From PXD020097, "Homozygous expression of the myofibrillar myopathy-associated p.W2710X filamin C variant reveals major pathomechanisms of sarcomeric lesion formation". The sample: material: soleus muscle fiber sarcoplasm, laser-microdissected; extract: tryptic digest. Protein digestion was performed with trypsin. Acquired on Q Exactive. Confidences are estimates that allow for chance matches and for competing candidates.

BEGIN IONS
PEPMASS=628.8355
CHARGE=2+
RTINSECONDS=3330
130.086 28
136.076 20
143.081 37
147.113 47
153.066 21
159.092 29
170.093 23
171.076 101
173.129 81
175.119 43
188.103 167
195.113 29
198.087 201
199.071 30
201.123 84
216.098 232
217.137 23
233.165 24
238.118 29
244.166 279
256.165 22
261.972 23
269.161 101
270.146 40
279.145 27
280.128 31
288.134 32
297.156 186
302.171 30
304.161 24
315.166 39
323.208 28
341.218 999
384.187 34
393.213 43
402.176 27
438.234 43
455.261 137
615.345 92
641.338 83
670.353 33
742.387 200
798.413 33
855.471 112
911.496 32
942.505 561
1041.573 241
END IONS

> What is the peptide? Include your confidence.
NTVSLTWNPPK
Certainty: firm

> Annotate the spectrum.
- y3, 341.218
- y8, 942.505
- y2, 244.166
- y9, 1041.573
- b2, 216.098
- b2-H2O, 198.087
- y6, 742.387
- b3-H2O, 297.156
- a2, 188.103
- y4, 455.261
- y7, 855.471
- int. TV, 201.123
- y5, 641.338
- int. TV-CO, 173.129
- y1, 147.113
- y4-NH3, 438.234
- b3, 315.166
- b4-H2O, 384.187
- int. TW, 288.134
- b2-NH3, 199.071
- int. SLT, 302.171
- int. PP, 195.113
- Imm-W, 159.092
- y1-NH3, 130.086
- y3-H2O, 323.208
- int. TWN, 402.176